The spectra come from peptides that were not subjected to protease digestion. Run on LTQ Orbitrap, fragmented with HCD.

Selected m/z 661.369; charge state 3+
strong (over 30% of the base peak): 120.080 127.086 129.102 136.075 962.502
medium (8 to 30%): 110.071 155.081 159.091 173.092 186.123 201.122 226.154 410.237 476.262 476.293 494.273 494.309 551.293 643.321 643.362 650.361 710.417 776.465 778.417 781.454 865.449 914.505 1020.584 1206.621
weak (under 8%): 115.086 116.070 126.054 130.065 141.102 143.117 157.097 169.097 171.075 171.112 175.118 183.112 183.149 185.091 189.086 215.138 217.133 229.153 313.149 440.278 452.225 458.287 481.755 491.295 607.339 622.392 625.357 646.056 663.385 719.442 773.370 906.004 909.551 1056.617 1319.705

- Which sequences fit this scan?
  GPPPSKVLPFPSQVVYNR
Conf.: 99%

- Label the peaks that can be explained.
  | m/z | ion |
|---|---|
| 120.080 | immonium F |
| 136.075 | immonium Y |
| 962.502 | y8 |
| 127.086 | a2 |
| 155.081 | b2 |
| 1206.621 | y10 |
| 865.449 | y7 |
| 650.361 | y5 |
| 551.293 | y4 |
| 1020.584 | b10 |
| 914.505 | y16^2+ |
| 776.465 | b8 |
| 778.417 | y6 |
| 410.237 | internal PPSK |
| 622.392 | internal PPSKVL |
| 185.091 | internal PS |
| 452.225 | y3 |
| 157.097 | internal PS-CO |
| 175.118 | y1 |
| 481.755 | y8^2+ |
| 663.385 | b7 |
| 313.149 | internal PSQ |
| 1319.705 | y11 |